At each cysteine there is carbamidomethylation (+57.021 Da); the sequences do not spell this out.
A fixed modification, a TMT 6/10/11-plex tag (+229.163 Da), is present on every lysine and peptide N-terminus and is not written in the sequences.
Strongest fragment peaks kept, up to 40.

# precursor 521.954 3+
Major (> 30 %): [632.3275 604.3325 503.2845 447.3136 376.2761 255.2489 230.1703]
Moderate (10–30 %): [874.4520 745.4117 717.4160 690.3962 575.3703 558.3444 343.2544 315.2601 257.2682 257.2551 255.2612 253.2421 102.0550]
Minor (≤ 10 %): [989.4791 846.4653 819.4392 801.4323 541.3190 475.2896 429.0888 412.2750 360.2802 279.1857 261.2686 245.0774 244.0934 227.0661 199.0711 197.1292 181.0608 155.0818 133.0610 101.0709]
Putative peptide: LCELEDQAK
Est. probability: 99%
Molecular formula: C61[13C]8H116N14[15N]2O22S; Share of listed intensity explained: 74%; Cleavages seen: 8 of 8; Precursor neutral mass: 1562.840 Da
What each peak is:
immonium Q: 101.0709
immonium E: 102.0550
int ED-H2O: 227.0661
intact tag: 230.1703
int DQ: 244.0934
int ED: 245.0774
a1: 315.2601
b1: 343.2544
y1: 376.2761
y2: 447.3136
a2: 475.2896
b2: 503.2845
y3-NH3: 558.3444
y3: 575.3703
a3: 604.3325
b3: 632.3275
y4: 690.3962
a4: 717.4160
b4: 745.4117
y5-H2O: 801.4323
y5: 819.4392
b5: 874.4520
b6: 989.4791

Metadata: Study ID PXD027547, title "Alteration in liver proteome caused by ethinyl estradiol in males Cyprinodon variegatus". Origin (species): Cyprinodon variegatus. The sample: run type: fraction series; material: liver; sex: male; TMT mix: 5 ethinyl estradiol 100 ng/L pools and 5 solvent control (DMSO) pools; time: 7 days exposure. Protein digestion was performed with trypsin. Tandem mass spectra were obtained on LTQ Orbitrap Elite.